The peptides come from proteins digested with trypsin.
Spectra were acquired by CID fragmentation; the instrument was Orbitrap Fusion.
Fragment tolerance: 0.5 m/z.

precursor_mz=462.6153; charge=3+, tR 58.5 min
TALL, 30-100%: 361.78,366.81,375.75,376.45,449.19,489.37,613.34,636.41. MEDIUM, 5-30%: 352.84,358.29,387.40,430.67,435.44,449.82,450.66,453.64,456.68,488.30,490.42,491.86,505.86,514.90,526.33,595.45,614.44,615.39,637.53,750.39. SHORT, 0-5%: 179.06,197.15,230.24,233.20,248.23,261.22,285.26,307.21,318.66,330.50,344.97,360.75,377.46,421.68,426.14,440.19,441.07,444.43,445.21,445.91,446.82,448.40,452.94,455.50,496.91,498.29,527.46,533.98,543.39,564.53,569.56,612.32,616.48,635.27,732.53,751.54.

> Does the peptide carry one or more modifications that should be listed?
Yep: a TMT 6/10/11-plex tag on the N-terminus and a TMT 6/10/11-plex tag on K8.

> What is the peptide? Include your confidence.
[+229.1629]-QPASHFIK[+229.1629], 0.99

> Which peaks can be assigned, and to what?
- 366.81: b5-H2O++
- 375.75: b5++
- 387.40: y4++
- 430.67: y5++
- 449.19: b6++
- 456.68: p-H2O+++
- 489.37: y2+
- 490.42: y2+ isotope
- 505.86: b7++ or y7-H2O++
- 514.90: y7++
- 526.33: b3+
- 527.46: b3+ isotope
- 613.34: b4+
- 614.44: b4+ isotope
- 636.41: y3+
- 637.53: y3+ isotope
- 750.39: b5+
- 751.54: b5+ isotope

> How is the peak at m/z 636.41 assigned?
m/z 636.41 represents y3+, namely the last 3 residues (FIK), charge 1+.

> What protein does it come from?
Adaptor protein complex 4 (AP-4) (PAPYR_6180, A0ABQ8UIF9), residues 607 to 614.

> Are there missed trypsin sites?
Missed cleavages: none.

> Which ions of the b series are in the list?
b3, b4, b5 and b6.